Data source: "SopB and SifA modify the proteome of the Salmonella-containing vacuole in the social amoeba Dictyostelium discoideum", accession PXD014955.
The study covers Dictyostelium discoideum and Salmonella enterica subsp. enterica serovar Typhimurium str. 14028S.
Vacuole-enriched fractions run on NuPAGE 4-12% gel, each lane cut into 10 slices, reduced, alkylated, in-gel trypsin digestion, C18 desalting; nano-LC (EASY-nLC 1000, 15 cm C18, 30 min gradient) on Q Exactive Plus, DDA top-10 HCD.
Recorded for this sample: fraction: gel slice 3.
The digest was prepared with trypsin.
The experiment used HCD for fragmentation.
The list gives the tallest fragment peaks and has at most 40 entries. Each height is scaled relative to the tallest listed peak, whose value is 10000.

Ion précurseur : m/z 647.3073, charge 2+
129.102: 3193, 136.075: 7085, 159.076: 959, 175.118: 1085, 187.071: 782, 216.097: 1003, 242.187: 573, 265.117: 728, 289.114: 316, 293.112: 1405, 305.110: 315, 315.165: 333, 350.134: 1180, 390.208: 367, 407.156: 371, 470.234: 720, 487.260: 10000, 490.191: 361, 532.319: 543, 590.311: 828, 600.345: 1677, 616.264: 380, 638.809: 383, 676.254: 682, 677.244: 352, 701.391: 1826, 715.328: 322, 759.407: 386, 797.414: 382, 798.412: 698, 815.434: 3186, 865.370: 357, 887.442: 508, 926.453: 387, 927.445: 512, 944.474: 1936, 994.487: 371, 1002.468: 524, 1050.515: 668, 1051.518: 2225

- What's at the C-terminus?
  Arginine (R)

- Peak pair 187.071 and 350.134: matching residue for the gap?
  Subtraction gives 163.063, which matches the residue mass of tyrosine (Y) (163.063).

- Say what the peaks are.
  175.12 y1 +R, 390.21 y3 +SQ, 487.26 y4 +P, 600.35 y5 +I, 701.39 y6 +T, 815.43 y7 +N, 944.47 y8 +E, 187.07 b2 +DA, 350.13 b3 +Y, 470.23 y4-NH3, 798.41 y7-NH3, 927.45 y8-NH3, 676.25 b6-H2O, 677.24 b6-NH3, 159.08 a2, 216.10 int. NT, 265.12 int. YE-CO, 293.11 int. YE, 407.16 int. YEN, 136.08 imm. Y

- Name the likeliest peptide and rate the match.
  DAYENTIPSQR
Probability: 99%
Competing matches: none

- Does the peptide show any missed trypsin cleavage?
  Missed sites: 0.

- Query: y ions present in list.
  y1, y3, y4, y5, y6, y7 and y8.